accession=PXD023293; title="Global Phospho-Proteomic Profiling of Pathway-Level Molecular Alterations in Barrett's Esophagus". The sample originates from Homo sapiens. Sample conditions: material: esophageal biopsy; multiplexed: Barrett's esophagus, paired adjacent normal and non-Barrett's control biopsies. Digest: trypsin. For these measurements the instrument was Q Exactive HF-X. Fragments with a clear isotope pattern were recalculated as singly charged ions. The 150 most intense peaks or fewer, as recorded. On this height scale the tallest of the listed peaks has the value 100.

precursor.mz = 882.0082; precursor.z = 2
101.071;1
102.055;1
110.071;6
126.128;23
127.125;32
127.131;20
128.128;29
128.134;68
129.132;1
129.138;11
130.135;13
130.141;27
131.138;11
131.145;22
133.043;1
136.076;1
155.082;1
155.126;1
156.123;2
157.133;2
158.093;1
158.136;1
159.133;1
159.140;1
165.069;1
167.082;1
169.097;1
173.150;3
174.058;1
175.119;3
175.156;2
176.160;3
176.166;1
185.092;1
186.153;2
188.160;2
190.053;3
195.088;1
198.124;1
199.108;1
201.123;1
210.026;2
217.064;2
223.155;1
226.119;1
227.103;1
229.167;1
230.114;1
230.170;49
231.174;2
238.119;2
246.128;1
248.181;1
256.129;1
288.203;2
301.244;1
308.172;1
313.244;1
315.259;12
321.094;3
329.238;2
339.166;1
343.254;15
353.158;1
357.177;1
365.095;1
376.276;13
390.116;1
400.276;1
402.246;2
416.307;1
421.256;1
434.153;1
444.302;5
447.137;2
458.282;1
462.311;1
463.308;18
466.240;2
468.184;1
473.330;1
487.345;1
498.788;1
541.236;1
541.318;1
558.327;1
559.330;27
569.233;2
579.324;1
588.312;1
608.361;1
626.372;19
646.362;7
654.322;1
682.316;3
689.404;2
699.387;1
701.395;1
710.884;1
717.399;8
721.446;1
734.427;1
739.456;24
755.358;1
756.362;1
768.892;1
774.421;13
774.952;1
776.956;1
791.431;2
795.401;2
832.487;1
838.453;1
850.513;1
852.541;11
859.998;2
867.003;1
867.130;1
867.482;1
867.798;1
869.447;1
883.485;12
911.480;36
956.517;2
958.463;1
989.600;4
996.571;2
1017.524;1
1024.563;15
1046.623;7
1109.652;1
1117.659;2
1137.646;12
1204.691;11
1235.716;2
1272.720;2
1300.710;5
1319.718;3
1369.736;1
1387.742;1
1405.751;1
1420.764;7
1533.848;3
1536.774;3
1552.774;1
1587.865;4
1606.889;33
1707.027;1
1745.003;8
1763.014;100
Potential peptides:
  [TMT6plex]-ITDSAGHILYSK[TMT6plex] (high)
Calculated mass: 1762.0031 Da
Share of listed intensity explained: 82%
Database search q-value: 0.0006
Neutral mass: 1762.002 Da
Order taken from the database: none
Assigned peaks: 376.276 [y1], 463.308 [y2], 626.372 [y3], 739.456 [y4], 852.541 [y5], 989.600 [y6], 1046.623 [y7], 1117.659 [y8], 1204.691 [y9], 1319.718 [y10], 1420.764 [y11], 710.884 [y11++], 343.254 [b1], 444.302 [b2], 559.330 [b3], 646.362 [b4], 717.399 [b5], 774.421 [b6], 911.480 [b7], 1024.563 [b8], 1137.646 [b9], 1300.710 [b10], 1387.742 [b11], 608.361 [y3-H2O], 721.446 [y4-H2O], 541.318 [b3-H2O], 699.387 [b5-H2O], 1369.736 [b11-H2O], 315.259 [a1], 416.307 [a2], 689.404 [a5], 883.485 [a7], 996.571 [a8], 1109.652 [a9], 1272.720 [a10], 1763.014 [p], 195.088 [int GH], 308.172 [int GHI], 353.158 [int SAGH], 421.256 [int GHIL], 110.071 [immonium H], 136.076 [immonium Y], 230.170 [cleaved tag], 126.128 [reporter], 127.125 [reporter], 127.131 [reporter], 128.128 [reporter], 128.134 [reporter], 129.132 [reporter], 129.138 [reporter], 130.135 [reporter], 130.141 [reporter], 131.138 [reporter], 131.145 [reporter], 231.174 [cleaved tag isotope]